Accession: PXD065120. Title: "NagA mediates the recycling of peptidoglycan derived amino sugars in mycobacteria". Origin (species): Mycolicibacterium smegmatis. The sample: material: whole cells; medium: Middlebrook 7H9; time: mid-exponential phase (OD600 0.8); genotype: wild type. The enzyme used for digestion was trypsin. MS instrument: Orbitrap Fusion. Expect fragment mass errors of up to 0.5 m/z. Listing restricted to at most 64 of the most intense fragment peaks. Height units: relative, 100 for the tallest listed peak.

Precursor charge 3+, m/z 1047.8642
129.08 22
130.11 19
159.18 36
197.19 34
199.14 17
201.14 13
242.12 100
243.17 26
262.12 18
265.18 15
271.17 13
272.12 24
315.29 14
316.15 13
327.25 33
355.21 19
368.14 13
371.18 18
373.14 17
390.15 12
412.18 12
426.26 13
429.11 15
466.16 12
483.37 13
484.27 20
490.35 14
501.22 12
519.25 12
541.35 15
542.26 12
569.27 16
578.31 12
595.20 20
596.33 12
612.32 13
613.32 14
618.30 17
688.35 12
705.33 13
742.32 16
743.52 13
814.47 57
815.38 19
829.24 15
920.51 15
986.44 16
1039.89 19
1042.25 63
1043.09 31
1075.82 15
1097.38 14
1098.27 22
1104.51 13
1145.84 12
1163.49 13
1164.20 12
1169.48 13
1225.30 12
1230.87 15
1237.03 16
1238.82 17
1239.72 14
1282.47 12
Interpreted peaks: y4 490.35, y5 618.30, y7 814.47, y9 986.44, b2 129.08, b3 242.12, b4 355.21, b5 541.35, a4 327.25, imm W 159.18, y7 13C 815.38
Peptide matches:
* GALIWEFNQPWSIEEIEIGDPVKDEVK 0.90
Modified residues: none
Monoisotopic mass: 3140.5706 Da
Intensity explained: 29%
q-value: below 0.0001
From protein: alcohol dehydrogenase (MSMEG_5866, A0R4K5)
Location: 5-31
Protein's organism: Mycolicibacterium smegmatis
Precursor neutral mass: 3140.571 Da